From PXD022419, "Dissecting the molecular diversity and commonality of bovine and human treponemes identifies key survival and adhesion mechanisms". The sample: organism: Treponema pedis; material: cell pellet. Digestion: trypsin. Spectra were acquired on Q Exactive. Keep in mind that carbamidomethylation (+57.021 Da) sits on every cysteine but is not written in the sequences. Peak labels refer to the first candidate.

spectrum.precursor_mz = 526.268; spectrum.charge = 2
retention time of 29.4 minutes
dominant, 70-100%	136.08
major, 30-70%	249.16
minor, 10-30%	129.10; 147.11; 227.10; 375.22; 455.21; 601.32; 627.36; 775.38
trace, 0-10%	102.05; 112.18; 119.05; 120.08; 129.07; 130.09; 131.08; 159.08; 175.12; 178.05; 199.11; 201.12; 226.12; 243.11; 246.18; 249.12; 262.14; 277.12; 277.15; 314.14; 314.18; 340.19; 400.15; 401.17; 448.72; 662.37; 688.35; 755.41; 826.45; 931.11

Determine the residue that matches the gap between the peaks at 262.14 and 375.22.
The gap comes to 113.08. The residue that fits is leucine or isoleucine (L/I), residue mass 113.08.

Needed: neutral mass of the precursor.
The expression (m/z − 1.00728) × 2 evaluates to 1050.521 Da.

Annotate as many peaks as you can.
102.05: Imm-E, 129.10: y1-18, 130.09: y1-17, 136.08: Imm-Y, 147.11: y1, 199.11: internal-PE-28, 201.12: internal-IS, 227.10: internal-PE, 249.16: a2, 262.14: y2, 277.15: b2, 340.19: internal-PEL, 375.22: y3, 401.17: internal-SSPE, 455.21: internal-PELD, 601.32: y5, 688.35: y6, 775.38: y7

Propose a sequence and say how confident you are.
YISSPELDK, 98%